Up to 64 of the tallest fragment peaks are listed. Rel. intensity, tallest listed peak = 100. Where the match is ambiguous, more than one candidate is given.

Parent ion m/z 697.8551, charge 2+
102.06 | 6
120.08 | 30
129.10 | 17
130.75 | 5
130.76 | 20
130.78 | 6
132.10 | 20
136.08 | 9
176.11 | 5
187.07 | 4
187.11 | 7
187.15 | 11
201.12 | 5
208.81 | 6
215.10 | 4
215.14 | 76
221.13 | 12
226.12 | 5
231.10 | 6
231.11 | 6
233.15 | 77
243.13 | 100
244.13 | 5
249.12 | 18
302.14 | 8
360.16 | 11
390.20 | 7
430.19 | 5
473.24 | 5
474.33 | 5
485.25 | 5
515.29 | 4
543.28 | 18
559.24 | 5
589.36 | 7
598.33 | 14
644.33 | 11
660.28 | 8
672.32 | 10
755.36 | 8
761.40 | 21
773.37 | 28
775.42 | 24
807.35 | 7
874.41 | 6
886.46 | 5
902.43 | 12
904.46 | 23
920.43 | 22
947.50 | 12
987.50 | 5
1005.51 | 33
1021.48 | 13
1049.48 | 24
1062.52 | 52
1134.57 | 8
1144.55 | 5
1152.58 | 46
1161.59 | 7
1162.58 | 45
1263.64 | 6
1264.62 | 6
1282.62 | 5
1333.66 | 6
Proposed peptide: IEFTEGEDKITL
ID confidence: confident, 99%
Runners-up: none
Monoisotopic mass: 1393.6977 Da
Intensity explained: 57%
Backbone bonds with an ion: 9 of 11
Source protein: Vigilin (HDLBP, Q00341)
Organism: Homo sapiens
Neutral mass: 1393.696 Da
Order not shown by the fragments: I1-E2, G6-E7
Fragment annotation:
- b2, 243.13
- y2, 233.15
- a2, 215.14
- y10, 1152.58
- y9, 1005.51
- imm F, 120.08
- y7, 775.42
- b9, 1049.48
- y8, 904.46
- y1, 132.10
- int. FT, 249.12
- a9, 1021.48
- int. FT-CO, 221.13
- y10-H2O, 1134.57
- b3, 390.20
- y5, 589.36
- imm E, 102.06
- int. FT-H2O, 231.11
- int. TE, 231.10
- int. GEDK, 430.19
- y8-H2O, 886.46
- y4, 474.33
- y9-H2O, 987.50
- b10-H2O, 1144.55
- int. DK, 244.13
- b4-H2O, 473.24
- int. EG, 187.07

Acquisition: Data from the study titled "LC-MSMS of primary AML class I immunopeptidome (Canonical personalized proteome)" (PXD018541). Sample origin: Homo sapiens. Conditions of this sample: material: leukemic blasts; clinical group: acute myeloid leukemia; extract: MHC class I peptides. The peptides under study were measured in the absence of a protease digestion step. Recorded on Q Exactive HF.